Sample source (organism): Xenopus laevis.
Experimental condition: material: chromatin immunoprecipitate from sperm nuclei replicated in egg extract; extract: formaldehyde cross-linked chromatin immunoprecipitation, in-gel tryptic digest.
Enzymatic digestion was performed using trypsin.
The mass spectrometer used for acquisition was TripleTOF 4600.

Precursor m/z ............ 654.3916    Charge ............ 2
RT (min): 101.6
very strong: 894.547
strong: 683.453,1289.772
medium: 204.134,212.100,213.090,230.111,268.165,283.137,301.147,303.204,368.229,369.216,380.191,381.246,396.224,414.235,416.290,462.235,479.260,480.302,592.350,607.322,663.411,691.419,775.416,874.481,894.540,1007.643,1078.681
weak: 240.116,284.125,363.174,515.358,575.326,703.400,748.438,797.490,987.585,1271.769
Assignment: QTALPNPAVIVGK - 0.99
Modified residues: none; Elemental formula: C59H102N16O17; Explained intensity: 51%; Stretches of unproven order: Q1-T2, P7-A8, G12-K13
Labelled peaks: 204.134 [y2], 303.204 [y3], 416.290 [y4], 515.358 [y5], 683.453 [y7], 797.490 [y8], 894.540 [y9], 1007.643 [y10], 1078.681 [y11], 230.111 [b2], 301.147 [b3], 414.235 [b4], 212.100 [b2-H2O], 213.090 [b2-NH3], 283.137 [b3-H2O], 284.125 [b3-NH3], 396.224 [b4-H2O], 607.322 [b6-H2O], 775.416 [b8-H2O], 874.481 [b9-H2O], 268.165 [PAV internal], 479.260 [PNPAV internal], 592.350 [PNPAVI internal]